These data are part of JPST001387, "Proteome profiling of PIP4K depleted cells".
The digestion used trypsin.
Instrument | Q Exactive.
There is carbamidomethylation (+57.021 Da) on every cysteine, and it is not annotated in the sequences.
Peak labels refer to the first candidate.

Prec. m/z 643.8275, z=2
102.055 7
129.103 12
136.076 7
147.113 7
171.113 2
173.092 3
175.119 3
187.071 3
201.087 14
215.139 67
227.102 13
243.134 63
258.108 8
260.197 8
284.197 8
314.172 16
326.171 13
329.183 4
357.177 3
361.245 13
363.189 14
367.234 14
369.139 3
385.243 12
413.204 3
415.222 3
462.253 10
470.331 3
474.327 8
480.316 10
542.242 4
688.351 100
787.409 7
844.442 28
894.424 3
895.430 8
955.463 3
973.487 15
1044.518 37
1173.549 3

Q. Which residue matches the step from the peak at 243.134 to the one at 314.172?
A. The difference is 71.038, which corresponds to alanine (A), residue mass 71.037.

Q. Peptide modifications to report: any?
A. None to report.

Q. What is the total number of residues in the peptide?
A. Number of residues: 12.

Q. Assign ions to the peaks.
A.
147.113: y1+ +K
363.189: y3+ +SE
462.253: y4+ +V
688.351: y6+ +PE
787.409: y7+ +V
844.442: y8+ +G
973.487: y9+ +E
1044.518: y10+ +A
1173.549: y11+ +E
243.134: b2+ +LE
314.172: b3+ +A
129.103: y1-H2O+
955.463: y9-H2O+
215.139: a2+
173.092: internal-EA-CO
187.071: internal-EG
201.087: internal-EA
227.102: internal-PE
258.108: internal-AEG
326.171: internal-VPE
357.177: internal-AEGV
413.204: internal-PEVS
542.242: internal-PEVSE
102.055: imm E

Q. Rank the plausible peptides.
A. LEAEGVPEVSEK - 99%

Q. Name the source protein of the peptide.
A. Glutaredoxin-3 (GLRX3, O76003), residues 68 to 79.

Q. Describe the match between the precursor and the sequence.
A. Since the calculated m/z is 643.8274, the error works out to +0.2 ppm.

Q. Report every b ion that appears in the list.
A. b2 and b3.

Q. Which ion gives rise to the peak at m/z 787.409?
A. The peak at m/z 787.409 comes from y7+, that is, the last 7 residues (VPEVSEK), charge 1+.